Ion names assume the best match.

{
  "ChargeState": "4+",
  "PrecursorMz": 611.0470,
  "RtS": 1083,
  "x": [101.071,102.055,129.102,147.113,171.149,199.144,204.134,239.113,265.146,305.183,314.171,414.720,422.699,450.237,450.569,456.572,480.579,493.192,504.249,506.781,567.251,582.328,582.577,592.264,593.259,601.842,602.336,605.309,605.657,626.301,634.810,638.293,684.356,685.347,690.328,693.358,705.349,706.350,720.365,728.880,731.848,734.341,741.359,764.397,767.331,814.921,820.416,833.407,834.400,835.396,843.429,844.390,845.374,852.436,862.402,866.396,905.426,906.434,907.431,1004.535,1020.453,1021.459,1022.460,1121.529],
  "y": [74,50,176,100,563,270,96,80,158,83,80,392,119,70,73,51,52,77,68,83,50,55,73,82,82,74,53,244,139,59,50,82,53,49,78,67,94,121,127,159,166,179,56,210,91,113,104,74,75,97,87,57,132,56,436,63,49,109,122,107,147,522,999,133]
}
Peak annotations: 504.249 = y4; 605.309 = y5; 734.341 = y6; 862.402 = y7; 239.113 = b2; 567.251 = b5; 638.293 = b6; 767.331 = b7; 866.396 = b8; 626.301 = b12 2+; 690.328 = b13 2+; 844.390 = y7-H2O; 845.374 = y7-NH3; 422.699 = y7-H2O 2+; 731.848 = b14-H2O 2+; 101.071 = immonium Q; 102.055 = immonium E
Putative peptide: THEAQAEVDKAAQTVQETNNTR
ID confidence: confident
PTMs: none | Chemical formula: C98H161N33O40 | Calculated monoisotopic mass: 2440.1579 Da | Share of listed intensity explained: 23% | Cleavages seen: 11 of 21 | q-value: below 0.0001 | From protein: Outer membrane chaperone Skp (OmpH) (Amuc_0405, B2UND1) | Protein positions: 41-62 | Organism: Akkermansia muciniphila | Measured neutral mass: 2440.159 Da

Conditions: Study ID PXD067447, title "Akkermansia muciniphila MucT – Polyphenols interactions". The sample was taken from Akkermansia muciniphila ATCC BAA-835. The proteins underwent trypsin digestion. Instrument used: Orbitrap Exploris 480. Fragmentation used: HCD.